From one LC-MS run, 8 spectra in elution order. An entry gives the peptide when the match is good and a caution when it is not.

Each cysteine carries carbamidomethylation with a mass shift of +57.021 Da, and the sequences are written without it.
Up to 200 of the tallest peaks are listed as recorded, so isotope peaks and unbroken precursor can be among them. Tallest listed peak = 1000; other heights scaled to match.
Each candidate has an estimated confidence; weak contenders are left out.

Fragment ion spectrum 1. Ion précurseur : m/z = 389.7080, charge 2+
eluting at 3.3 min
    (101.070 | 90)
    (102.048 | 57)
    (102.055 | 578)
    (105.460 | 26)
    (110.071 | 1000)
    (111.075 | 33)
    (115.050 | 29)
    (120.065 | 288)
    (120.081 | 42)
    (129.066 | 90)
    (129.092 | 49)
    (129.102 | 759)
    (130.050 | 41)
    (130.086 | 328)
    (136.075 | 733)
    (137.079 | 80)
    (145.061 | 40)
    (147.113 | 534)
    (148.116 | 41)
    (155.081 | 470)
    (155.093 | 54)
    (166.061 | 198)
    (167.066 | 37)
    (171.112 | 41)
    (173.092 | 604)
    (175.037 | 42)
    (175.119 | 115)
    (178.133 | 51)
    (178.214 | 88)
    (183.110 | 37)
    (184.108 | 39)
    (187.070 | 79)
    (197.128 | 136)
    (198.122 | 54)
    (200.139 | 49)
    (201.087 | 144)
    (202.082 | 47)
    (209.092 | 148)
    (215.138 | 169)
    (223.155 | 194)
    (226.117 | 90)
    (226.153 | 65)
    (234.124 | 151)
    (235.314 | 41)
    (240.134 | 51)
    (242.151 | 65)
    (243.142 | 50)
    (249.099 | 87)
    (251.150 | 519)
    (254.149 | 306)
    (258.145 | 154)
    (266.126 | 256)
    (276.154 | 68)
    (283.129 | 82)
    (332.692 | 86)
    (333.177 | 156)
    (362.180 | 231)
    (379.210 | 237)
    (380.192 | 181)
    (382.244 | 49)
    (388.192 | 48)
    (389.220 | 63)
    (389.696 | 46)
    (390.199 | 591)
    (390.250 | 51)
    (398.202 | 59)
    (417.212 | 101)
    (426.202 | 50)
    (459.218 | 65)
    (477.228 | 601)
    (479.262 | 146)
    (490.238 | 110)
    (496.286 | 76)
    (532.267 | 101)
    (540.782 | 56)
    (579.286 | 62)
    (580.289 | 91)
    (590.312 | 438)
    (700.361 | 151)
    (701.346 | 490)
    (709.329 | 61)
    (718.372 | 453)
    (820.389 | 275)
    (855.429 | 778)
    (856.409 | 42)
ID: no reliable match
Measured neutral mass: 777.401 Da

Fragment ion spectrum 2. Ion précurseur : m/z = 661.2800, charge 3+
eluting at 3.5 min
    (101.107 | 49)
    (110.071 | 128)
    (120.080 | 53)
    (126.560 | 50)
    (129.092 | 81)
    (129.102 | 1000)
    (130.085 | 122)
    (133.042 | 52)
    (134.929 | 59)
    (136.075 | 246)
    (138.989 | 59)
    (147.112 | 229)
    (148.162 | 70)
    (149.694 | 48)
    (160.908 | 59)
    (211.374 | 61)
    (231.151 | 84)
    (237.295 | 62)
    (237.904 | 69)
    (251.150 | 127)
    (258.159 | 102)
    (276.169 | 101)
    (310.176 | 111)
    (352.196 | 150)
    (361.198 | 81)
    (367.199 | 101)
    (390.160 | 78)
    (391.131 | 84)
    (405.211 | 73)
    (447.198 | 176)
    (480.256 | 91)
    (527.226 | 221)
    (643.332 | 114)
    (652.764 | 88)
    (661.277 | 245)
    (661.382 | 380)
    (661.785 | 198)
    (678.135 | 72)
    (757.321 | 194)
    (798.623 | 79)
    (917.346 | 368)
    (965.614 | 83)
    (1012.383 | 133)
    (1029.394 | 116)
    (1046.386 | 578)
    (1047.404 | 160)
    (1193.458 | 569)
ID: unassigned
Measured neutral mass: 1980.818 Da

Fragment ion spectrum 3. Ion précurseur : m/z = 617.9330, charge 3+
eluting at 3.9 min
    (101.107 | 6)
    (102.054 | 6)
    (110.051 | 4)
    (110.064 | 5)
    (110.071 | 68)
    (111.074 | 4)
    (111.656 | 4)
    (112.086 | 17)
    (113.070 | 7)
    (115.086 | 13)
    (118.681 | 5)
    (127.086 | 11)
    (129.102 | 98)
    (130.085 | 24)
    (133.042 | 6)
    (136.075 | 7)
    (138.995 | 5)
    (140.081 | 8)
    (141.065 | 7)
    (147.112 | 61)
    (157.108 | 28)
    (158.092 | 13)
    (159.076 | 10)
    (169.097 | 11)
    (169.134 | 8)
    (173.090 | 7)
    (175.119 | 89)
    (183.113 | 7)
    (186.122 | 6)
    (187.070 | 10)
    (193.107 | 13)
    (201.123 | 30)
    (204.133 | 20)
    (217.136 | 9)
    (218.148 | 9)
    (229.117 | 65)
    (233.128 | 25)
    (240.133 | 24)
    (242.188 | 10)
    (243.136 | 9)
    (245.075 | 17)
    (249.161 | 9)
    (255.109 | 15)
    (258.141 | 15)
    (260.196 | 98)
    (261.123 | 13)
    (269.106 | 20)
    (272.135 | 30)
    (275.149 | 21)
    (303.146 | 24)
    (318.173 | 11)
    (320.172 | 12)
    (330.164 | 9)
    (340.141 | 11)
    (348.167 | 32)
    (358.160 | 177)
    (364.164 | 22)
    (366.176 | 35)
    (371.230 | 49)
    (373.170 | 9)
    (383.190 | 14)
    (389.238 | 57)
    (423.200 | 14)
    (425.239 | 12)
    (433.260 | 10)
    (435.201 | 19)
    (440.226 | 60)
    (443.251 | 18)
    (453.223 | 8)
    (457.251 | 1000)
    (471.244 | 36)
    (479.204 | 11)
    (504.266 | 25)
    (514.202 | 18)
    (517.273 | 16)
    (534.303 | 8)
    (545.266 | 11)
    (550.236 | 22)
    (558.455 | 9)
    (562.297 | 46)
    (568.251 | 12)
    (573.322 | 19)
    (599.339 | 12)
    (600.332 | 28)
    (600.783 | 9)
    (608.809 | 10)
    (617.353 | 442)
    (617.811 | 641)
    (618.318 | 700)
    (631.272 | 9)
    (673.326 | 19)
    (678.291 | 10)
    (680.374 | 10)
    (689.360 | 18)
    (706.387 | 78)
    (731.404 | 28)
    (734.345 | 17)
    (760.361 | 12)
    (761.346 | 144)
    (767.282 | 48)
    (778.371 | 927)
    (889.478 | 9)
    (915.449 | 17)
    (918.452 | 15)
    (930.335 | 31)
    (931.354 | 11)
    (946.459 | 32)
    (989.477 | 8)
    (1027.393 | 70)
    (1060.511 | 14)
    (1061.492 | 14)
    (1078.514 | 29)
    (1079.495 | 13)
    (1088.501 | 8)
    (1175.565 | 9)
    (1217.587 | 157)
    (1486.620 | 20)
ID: EVHMAEKPYGCDACGK [90%]
PTMs: only the fixed ones
Molecular formula: C76H118N22O26S3
Error: +1.2 ppm
Measured neutral mass: 1850.777 Da
Order taken from the database: E1-V2, E6-K7, G10-C11
Assigned peaks: 147.112 y1 | 204.133 y2 | 364.164 y3 | 435.201 y4 | 550.236 y5 | 767.282 y7 | 930.335 y8 | 1027.393 y9 | 514.202 y9++ | 678.291 y12++ | 1486.620 y13 | 229.117 b2 | 366.176 b3 | 568.251 b5 | 129.102 y1-H2O | 130.085 y1-NH3 | 186.122 y2-H2O | 348.167 b3-H2O | 479.204 b4-H2O | 340.141 b6-H2O++ | 102.054 a1 | 201.123 a2 | 101.107 imm(K) | 110.071 imm(H) | 133.042 imm(C(cam)) | 136.075 imm(Y) | 111.074 imm(H) isotope
Probable co-eluting peptide: RYIETDPANR (2+, m/z 617.81): 175.119 y1 | 320.172 b2 | 457.251 y4 | 562.297 b4 | 673.326 y6 | 778.371 b6 | 915.449 y8 | 946.459 b8 | 1078.514 y9

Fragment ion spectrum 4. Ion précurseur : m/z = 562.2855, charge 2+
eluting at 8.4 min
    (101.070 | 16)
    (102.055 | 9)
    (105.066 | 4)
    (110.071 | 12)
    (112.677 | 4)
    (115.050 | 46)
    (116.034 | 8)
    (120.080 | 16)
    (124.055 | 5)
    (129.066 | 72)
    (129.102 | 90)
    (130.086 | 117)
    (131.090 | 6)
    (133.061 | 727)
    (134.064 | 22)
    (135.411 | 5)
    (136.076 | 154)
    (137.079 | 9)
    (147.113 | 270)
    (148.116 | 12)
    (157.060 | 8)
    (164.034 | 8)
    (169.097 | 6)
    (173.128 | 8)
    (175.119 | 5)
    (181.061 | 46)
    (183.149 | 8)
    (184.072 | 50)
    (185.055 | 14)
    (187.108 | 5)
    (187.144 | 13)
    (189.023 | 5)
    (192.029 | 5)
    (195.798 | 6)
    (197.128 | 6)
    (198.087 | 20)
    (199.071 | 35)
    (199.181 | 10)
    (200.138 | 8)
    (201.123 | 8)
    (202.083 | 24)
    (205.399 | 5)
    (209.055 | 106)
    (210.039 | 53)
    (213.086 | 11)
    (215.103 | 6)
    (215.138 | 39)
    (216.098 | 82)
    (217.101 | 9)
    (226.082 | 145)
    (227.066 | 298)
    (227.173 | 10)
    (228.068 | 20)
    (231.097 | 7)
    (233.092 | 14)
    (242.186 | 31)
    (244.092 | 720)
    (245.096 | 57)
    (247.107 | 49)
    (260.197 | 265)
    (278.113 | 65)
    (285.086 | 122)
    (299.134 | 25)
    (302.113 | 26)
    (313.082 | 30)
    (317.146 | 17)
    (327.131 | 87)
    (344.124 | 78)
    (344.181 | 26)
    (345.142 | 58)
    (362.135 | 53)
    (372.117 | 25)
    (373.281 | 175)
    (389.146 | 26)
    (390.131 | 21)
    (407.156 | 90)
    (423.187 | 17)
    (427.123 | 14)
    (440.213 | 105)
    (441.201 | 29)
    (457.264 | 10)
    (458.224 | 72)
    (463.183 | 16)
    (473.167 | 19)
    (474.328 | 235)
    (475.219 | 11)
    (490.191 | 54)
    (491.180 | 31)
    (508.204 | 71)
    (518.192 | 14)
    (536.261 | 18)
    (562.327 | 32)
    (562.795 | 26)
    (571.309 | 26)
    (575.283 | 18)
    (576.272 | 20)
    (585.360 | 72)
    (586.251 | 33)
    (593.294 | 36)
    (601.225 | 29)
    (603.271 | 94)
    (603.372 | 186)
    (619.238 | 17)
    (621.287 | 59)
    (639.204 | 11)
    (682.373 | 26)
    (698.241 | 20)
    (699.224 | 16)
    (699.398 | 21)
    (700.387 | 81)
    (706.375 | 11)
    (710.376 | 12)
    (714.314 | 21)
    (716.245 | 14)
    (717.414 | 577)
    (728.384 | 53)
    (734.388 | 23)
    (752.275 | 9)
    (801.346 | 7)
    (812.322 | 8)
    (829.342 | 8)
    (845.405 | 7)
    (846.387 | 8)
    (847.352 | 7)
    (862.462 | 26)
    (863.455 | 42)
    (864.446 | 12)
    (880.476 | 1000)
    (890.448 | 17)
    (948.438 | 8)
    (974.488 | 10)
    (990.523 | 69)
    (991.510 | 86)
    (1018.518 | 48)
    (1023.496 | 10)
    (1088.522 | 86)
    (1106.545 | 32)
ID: DQYNETLLK [99%]
PTMs: none
Molecular formula: C49H78N12O18
Error: +0.7 ppm
Measured neutral mass: 1122.556 Da
Order taken from the database: D1-Q2
Assigned peaks: 147.113 y1 | 260.197 y2 | 373.281 y3 | 474.328 y4 | 603.372 y5 | 717.414 y6 | 880.476 y7 | 244.092 b2 | 407.156 b3 | 129.102 y1-H2O | 130.086 y1-NH3 | 242.186 y2-H2O | 585.360 y5-H2O | 699.398 y6-H2O | 700.387 y6-NH3 | 862.462 y7-H2O | 863.455 y7-NH3 | 990.523 y8-H2O | 991.510 y8-NH3 | 226.082 b2-H2O | 227.066 b2-NH3 | 389.146 b3-H2O | 390.131 b3-NH3 | 847.352 b7-NH3 | 216.098 a2 | 187.144 internal TL-CO | 197.128 internal TL-H2O | 199.181 internal LL-CO | 213.086 internal ET-H2O | 215.138 internal TL | 227.173 internal LL | 231.097 internal ET | 278.113 internal YN | 327.131 internal NET-H2O | 344.181 internal ETL | 345.142 internal NET | 457.264 internal ETLL | 458.224 internal NETL | 508.204 internal YNET | 101.070 imm(Q) | 102.055 imm(E) | 136.076 imm(Y) | 131.090 y1-NH3 isotope | 137.079 imm(Y) isotope | 148.116 y1 isotope | 217.101 a2 isotope | 228.068 b2-NH3 isotope | 245.096 b2 isotope

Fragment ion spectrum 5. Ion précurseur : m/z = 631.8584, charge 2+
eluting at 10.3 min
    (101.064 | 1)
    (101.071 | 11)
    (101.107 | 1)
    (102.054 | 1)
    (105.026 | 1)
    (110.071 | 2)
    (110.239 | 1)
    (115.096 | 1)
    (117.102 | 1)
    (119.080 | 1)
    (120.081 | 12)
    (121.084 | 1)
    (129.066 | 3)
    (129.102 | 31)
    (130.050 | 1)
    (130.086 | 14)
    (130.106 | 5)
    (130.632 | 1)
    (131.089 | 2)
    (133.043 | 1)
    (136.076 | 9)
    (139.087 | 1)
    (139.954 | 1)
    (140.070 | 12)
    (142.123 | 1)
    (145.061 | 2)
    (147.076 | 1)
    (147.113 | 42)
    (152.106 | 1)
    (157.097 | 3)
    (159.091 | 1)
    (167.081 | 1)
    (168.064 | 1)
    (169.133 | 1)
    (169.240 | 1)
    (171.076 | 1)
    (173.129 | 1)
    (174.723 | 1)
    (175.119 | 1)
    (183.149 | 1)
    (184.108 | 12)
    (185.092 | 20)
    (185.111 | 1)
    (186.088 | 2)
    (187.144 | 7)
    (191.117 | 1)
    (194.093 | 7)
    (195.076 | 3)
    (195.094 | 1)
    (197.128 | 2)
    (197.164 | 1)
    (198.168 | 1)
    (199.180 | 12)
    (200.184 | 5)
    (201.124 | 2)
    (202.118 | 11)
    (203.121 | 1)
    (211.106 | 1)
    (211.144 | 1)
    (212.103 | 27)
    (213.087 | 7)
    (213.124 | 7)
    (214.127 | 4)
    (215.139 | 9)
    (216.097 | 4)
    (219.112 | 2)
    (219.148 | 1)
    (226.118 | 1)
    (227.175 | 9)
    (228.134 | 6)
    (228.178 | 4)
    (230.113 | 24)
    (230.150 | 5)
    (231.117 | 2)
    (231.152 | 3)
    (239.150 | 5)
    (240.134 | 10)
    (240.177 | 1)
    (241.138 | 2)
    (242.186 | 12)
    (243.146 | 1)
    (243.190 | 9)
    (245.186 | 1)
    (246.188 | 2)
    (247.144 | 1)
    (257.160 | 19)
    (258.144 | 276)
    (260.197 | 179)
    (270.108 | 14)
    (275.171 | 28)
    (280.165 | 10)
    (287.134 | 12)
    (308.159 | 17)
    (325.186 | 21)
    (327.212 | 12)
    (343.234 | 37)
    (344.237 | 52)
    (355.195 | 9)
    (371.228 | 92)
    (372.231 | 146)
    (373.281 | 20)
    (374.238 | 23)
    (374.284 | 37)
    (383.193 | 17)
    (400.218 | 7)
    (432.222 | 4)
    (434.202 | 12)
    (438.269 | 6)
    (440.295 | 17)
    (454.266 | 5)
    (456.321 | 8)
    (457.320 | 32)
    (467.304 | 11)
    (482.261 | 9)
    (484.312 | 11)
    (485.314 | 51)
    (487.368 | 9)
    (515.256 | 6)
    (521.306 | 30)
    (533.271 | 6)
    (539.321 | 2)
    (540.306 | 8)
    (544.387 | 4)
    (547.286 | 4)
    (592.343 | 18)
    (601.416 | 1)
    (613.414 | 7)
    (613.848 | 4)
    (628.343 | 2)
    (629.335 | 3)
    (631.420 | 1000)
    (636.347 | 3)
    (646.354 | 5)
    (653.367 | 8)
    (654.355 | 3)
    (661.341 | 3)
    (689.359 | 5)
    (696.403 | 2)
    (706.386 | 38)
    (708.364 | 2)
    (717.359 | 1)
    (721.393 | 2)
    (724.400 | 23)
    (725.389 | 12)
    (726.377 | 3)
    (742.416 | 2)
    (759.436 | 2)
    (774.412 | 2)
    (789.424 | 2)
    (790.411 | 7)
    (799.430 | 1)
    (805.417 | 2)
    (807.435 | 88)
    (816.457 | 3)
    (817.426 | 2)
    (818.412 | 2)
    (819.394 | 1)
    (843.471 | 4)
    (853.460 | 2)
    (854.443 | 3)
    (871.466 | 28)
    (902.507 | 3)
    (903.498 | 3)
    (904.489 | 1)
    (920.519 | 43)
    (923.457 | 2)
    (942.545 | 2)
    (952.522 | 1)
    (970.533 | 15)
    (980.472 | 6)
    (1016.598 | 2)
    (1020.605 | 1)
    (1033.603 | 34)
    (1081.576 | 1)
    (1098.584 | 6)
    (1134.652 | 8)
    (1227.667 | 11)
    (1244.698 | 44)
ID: QTLLTNAFVQK [99%]
PTMs: none
Molecular formula: C57H95N15O17
Error: -0.6 ppm
Measured neutral mass: 1261.702 Da
Order taken from the database: none
Assigned peaks: 147.113 y1 | 275.171 y2 | 374.238 y3 | 521.306 y4 | 592.343 y5 | 706.386 y6 | 807.435 y7 | 920.519 y8 | 1033.603 y9 | 1134.652 y10 | 230.113 b2 | 129.102 y1-H2O | 130.086 y1-NH3 | 257.160 y2-H2O | 258.144 y2-NH3 | 689.359 y6-NH3 | 789.424 y7-H2O | 790.411 y7-NH3 | 902.507 y8-H2O | 903.498 y8-NH3 | 212.103 b2-H2O | 213.087 b2-NH3 | 325.186 b3-H2O | 438.269 b4-H2O | 539.321 b5-H2O | 540.306 b5-NH3 | 653.367 b6-H2O | 724.400 b7-H2O | 725.389 b7-NH3 | 871.466 b8-H2O | 970.533 b9-H2O | 1098.584 b10-H2O | 101.071 a1 | 202.118 a2 | 186.088 internal NA | 187.144 internal TL-CO | 191.117 internal AF-CO | 197.128 internal TL-H2O | 199.180 internal LL-CO | 215.139 internal TL | 216.097 internal TN | 219.112 internal AF | 219.148 internal FV-CO | 227.175 internal LL | 228.134 internal VQ | 247.144 internal FV | 287.134 internal TNA | 400.218 internal LTNA | 432.222 internal NAFV | 434.202 internal TNAF | 101.107 imm(K) | 120.081 imm(F) | 121.084 imm(F) isotope | 130.106 y1-H2O isotope | 131.089 y1-NH3 isotope | 203.121 a2 isotope | 231.117 b2 isotope

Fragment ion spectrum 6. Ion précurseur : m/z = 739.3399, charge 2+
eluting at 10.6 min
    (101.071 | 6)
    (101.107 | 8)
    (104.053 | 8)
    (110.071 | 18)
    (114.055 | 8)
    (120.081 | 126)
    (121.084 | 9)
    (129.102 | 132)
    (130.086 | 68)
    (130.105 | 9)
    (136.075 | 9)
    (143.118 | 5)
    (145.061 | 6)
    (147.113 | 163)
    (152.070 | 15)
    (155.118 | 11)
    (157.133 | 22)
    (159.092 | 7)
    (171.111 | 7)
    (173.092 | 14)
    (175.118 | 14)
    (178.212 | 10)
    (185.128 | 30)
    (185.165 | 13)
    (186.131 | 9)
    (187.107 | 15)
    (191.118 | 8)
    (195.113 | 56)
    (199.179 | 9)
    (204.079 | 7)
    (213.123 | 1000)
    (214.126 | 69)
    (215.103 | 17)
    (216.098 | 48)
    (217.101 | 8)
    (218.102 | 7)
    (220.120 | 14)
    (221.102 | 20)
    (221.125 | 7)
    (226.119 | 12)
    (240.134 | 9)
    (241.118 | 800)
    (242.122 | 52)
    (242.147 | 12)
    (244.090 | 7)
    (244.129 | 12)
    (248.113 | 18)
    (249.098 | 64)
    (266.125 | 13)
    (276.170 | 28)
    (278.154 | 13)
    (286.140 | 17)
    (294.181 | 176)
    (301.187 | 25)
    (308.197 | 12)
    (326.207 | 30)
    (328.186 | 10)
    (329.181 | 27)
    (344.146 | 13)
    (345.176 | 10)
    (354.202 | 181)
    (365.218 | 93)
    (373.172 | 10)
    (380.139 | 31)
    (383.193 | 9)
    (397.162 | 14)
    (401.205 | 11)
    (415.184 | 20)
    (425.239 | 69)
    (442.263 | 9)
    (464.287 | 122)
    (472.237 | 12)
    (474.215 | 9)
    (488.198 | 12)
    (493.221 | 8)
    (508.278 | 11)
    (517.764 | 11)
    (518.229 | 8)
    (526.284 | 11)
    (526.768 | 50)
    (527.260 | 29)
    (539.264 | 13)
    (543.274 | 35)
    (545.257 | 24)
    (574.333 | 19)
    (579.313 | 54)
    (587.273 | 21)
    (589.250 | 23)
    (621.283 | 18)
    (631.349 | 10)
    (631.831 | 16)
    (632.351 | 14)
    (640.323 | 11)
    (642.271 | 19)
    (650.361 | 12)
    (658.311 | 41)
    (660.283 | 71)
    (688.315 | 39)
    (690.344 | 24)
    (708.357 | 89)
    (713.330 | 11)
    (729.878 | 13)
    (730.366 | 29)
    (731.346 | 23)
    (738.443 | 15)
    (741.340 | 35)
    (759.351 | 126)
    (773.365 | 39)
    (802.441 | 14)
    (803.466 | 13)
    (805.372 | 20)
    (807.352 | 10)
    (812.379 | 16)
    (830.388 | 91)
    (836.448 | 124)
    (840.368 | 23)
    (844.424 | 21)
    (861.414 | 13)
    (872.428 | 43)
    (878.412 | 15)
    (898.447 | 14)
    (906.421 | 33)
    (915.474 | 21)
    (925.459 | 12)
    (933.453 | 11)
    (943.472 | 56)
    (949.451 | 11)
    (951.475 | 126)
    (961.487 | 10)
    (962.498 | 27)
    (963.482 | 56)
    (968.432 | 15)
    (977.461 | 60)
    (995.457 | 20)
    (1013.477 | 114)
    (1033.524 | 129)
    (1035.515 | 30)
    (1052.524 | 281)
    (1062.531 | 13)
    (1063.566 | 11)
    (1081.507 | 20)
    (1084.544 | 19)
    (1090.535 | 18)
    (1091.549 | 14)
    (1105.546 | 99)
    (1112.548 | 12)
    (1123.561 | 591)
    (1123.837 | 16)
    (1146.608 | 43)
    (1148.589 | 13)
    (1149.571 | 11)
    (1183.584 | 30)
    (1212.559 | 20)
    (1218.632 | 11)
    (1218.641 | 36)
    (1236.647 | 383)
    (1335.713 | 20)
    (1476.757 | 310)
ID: QHMLQWDNFMK [90%]
PTMs: none
Molecular formula: C66H96N18O17S2
Error: +0.7 ppm
Measured neutral mass: 1476.665 Da
Order taken from the database: Q1-H2, W6-D7, N8-F9
Assigned peaks: 147.113 y1 | 278.154 y2 | 539.264 y4 | 840.368 y6 | 968.432 y7 | 1081.507 y8 | 1212.559 y9 | 266.125 b2 | 397.162 b3 | 129.102 y1-H2O | 130.086 y1-NH3 | 248.113 b2-H2O | 249.098 b2-NH3 | 380.139 b3-NH3 | 493.221 b4-NH3 | 621.283 b5-NH3 | 807.352 b6-NH3 | 518.229 b8-H2O++ | 101.071 a1 | 101.107 imm(K) | 104.053 imm(M) | 110.071 imm(H) | 120.081 imm(F) | 159.092 imm(W) | 121.084 imm(F) isotope | 130.105 y1-H2O isotope

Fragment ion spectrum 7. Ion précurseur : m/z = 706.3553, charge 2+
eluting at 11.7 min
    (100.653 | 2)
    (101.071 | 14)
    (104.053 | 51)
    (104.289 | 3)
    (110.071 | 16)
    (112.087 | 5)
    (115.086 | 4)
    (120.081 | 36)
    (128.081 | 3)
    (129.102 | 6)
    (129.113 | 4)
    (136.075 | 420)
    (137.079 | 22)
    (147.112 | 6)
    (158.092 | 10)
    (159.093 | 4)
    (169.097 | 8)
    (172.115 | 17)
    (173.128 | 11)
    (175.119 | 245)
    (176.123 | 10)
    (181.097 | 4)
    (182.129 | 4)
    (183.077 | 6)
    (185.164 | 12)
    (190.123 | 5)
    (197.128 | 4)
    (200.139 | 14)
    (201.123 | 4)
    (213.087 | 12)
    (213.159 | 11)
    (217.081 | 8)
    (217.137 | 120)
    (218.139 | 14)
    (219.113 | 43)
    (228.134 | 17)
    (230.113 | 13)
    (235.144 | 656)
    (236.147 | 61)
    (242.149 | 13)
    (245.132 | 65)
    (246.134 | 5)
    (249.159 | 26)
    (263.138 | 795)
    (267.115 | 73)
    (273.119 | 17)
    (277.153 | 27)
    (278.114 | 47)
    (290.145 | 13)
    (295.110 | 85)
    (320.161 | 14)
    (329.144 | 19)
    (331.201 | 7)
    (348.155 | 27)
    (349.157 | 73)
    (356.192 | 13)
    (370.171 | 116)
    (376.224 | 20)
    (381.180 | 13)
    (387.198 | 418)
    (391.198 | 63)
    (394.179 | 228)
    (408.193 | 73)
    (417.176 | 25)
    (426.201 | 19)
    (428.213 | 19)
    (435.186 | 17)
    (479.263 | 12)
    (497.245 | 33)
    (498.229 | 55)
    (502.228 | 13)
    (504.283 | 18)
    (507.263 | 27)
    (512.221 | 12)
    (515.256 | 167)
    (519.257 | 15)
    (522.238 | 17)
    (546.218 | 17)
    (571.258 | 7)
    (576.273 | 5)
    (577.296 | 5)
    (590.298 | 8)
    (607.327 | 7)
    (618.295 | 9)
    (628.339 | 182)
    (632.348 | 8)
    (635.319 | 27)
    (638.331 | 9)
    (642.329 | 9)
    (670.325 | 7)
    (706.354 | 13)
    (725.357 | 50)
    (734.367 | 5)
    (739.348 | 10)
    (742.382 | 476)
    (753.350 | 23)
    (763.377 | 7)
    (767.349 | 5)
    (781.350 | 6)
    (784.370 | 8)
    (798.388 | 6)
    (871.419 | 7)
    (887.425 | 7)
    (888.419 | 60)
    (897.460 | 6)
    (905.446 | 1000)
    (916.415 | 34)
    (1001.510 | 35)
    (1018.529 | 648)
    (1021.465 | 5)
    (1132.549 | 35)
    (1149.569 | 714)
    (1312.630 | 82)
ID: VYMLYNLQPDR [99%]
PTMs: none
Molecular formula: C64H98N16O18S
Error: -0.4 ppm
Measured neutral mass: 1410.696 Da
Order taken from the database: none
Assigned peaks: 175.119 y1 | 290.145 y2 | 387.198 y3 | 515.256 y4 | 628.339 y5 | 742.382 y6 | 905.446 y7 | 1018.529 y8 | 1149.569 y9 | 1312.630 y10 | 263.138 b2 | 394.179 b3 | 507.263 b4 | 670.325 b5 | 784.370 b6 | 897.460 b7 | 158.092 y1-NH3 | 273.119 y2-NH3 | 370.171 y3-NH3 | 497.245 y4-H2O | 498.229 y4-NH3 | 725.357 y6-NH3 | 888.419 y7-NH3 | 1001.510 y8-NH3 | 1132.549 y9-NH3 | 767.349 b6-NH3 | 235.144 a2 | 642.329 a5 | 706.354 precursor++ | 200.139 internal NL-CO | 213.087 internal PD | 217.137 internal ML-CO | 228.134 internal NL | 242.149 internal LQ | 245.132 internal ML | 249.159 internal LY-CO | 267.115 internal YM-CO | 277.153 internal LY | 278.114 internal YN | 295.110 internal YM | 356.192 internal NLQ | 391.198 internal LYN | 408.193 internal YML | 504.283 internal LYNL | 519.257 internal YNLQ | 522.238 internal MLYN | 571.258 internal YMLY | 101.071 imm(Q) | 104.053 imm(M) | 112.087 imm(R-NH3) | 129.113 imm(R) | 136.075 imm(Y) | 137.079 imm(Y) isotope | 176.123 y1 isotope | 218.139 internal ML-CO isotope | 236.147 a2 isotope | 246.134 internal ML isotope

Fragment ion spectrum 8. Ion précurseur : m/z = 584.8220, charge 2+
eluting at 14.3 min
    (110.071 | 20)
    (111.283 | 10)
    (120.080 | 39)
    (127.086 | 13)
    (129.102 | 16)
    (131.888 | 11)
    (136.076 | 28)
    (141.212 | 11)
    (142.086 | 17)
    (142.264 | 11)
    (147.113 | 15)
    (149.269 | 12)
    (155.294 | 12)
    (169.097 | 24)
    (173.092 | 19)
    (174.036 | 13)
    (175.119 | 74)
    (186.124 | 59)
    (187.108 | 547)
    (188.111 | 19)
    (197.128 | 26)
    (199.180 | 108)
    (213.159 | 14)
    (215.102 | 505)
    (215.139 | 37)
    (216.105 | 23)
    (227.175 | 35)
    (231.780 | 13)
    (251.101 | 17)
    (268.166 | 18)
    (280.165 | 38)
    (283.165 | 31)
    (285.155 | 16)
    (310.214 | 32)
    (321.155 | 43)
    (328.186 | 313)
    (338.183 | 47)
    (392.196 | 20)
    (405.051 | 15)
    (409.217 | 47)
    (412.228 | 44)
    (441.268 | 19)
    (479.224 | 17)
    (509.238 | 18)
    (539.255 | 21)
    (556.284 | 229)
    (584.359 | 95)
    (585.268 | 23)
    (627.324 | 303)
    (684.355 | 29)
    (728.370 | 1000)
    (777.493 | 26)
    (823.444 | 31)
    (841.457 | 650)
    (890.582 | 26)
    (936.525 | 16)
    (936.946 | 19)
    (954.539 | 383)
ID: DVLLTAFAYR [99%]
PTMs: none
Molecular formula: C55H85N13O15
Error: +0.5 ppm
Measured neutral mass: 1167.629 Da
Order taken from the database: D1-V2
Assigned peaks: 175.119 y1 | 338.183 y2 | 409.217 y3 | 556.284 y4 | 627.324 y5 | 728.370 y6 | 841.457 y7 | 954.539 y8 | 215.102 b2 | 328.186 b3 | 441.268 b4 | 321.155 y2-NH3 | 392.196 y3-NH3 | 539.255 y4-NH3 | 823.444 y7-H2O | 412.228 y7-H2O++ | 936.525 y8-H2O | 187.108 a2 | 173.092 internal TA | 197.128 internal LT-H2O | 199.180 internal LL-CO | 213.159 internal VL | 215.139 internal LT | 227.175 internal LL | 120.080 imm(F) | 136.076 imm(Y) | 188.111 a2 isotope | 216.105 b2 isotope

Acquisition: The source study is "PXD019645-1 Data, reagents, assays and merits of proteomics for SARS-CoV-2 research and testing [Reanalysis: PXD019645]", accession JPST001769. Protease for the digest: trypsin. Which instrument? Orbitrap Fusion Lumos.